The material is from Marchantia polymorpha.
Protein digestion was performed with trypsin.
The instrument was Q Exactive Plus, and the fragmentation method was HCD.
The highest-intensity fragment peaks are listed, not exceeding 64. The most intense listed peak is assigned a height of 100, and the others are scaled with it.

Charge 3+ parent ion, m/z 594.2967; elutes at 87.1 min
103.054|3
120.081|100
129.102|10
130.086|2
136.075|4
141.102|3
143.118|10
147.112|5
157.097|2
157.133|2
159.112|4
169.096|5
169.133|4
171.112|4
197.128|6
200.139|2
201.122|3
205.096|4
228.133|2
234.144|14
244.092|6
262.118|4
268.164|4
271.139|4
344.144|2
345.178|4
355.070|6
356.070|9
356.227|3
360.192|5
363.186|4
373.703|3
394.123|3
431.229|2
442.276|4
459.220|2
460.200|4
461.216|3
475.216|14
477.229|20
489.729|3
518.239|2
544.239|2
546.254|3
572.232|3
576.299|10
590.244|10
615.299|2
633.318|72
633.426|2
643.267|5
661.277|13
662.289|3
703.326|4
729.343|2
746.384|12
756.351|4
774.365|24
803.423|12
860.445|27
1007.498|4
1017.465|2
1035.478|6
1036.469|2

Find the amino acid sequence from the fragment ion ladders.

The precursor ion (m/z 594.2967, charge 3+) has a neutral mass of 1779.868 Da.

In the y series, reading runs from the C-terminus and begins at water plus a proton (19.018):
y1 147.112: +128.094 = K
y2 234.144: +87.032 = S
y3 363.186: +129.042 = E
y4 477.229: +114.043 = N
y5 576.299: +99.070 = V
y6 633.318: +57.019 = G
y8 803.423: +170.105 = tentatively A + V, or G + L/I, order unknown
y9 860.445: +57.022 = G
Remaining mass between the last y ion and MH+: 920.43 = a stretch that the mass alone does not identify

Stepping through the b ions from the N-terminus, beginning from a proton (1.007):
b2 169.096: +168.089 = tentatively A + P, order unknown
b3 268.164: +99.068 = V
b4 431.229: +163.065 = Y
b5 546.254: +115.025 = D
b6 661.277: +115.023 = D
b7 774.365: +113.088 = L/I
b? 1035.478: +261.113 = tentatively F + N, order unknown

The complement of y 860.445 lies 147.07 from b 774.365: F
The complement of y 803.423 lies 57.02 from b 1035.478: G
The complement of y 633.318 lies 113.09 from b 1035.478: L/I

Reading, N- to C-terminus: [168.089]VYDDLFGGLGVNESK (unresolved stretches are given as masses). L stands for leucine or isoleucine, which have the same mass.

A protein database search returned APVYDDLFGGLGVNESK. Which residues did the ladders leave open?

168.089: AP, 168.090 by calculation
Whole peptide: calculated 1779.868 Da, measured 1779.868.

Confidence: 99%
Peaks accounted for: 147.112 is y1 | 234.144 is y2 | 363.186 is y3 | 477.229 is y4 | 576.299 is y5 | 633.318 is y6 | 373.703 is y7(2+) | 803.423 is y8 | 860.445 is y9 | 169.096 is b2 | 268.164 is b3 | 431.229 is b4 | 546.254 is b5 | 661.277 is b6 | 774.365 is b7 | 1035.478 is b10 | 129.102 is y1-H2O | 130.086 is y1-NH3 | 345.178 is y3-H2O | 459.220 is y4-H2O | 460.200 is y4-NH3 | 643.267 is b6-H2O | 756.351 is b7-H2O | 1017.465 is b10-H2O | 141.102 is a2 | 143.118 is internal-GL-CO | 157.097 is internal-GV | 169.133 is internal-PV-CO | 171.112 is internal-GL | 197.128 is internal-PV | 205.096 is internal-FG | 228.133 is internal-GGL | 244.092 is internal-NE | 262.118 is internal-FGG | 271.139 is internal-GVN | 344.144 is internal-DDL | 360.192 is internal-PVY | 394.123 is internal-YDD | 475.216 is internal-PVYD | 590.244 is internal-PVYDD | 703.326 is internal-PVYDDL | 120.081 is imm(F) | 136.075 is imm(Y)